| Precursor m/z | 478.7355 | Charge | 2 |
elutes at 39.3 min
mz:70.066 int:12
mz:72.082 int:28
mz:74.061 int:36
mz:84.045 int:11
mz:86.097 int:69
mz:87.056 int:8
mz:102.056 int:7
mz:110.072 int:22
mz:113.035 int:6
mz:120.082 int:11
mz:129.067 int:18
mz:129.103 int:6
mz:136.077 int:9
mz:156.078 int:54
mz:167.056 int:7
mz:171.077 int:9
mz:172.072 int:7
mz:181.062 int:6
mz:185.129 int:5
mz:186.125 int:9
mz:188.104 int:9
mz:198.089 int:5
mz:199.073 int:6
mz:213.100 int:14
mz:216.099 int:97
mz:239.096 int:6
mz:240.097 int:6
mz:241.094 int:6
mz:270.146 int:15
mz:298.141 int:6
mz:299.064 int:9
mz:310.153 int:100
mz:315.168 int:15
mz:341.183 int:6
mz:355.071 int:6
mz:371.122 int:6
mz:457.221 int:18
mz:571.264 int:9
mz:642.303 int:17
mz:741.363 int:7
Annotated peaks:
y(1) +H: 156.078
y(2) +G: 213.100
y(3) +P: 310.153
y(4) +F: 457.221
y(5) +N: 571.264
y(6) +A: 642.303
b(2) +TN: 216.099
b(3) +V: 315.168
b(2)-H2O: 198.089
b(2)-NH3: 199.073
b(3)-NH3: 298.141
a(1): 74.061
a(2): 188.104
immonium P: 70.066
immonium V: 72.082
immonium N: 87.056
immonium H: 110.072
immonium F: 120.082
Top candidate: TNVANFPGH 0.99
Modifications: none
Molecular formula: C42H61N13O13
Share of listed intensity explained: 67%
Cleavages seen: 7 of 8
Source protein: Pre-mRNA-processing factor 19 (PRPF19, Q9UMS4)
Location: 383-391
Species: Homo sapiens
Neutral mass: 955.456 Da
Order not shown by the fragments: T1-N2

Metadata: organism=Homo sapiens. Conditions of this sample: material: cultured cells; fraction: HILIC fraction 10. The fragmentation method was HCD.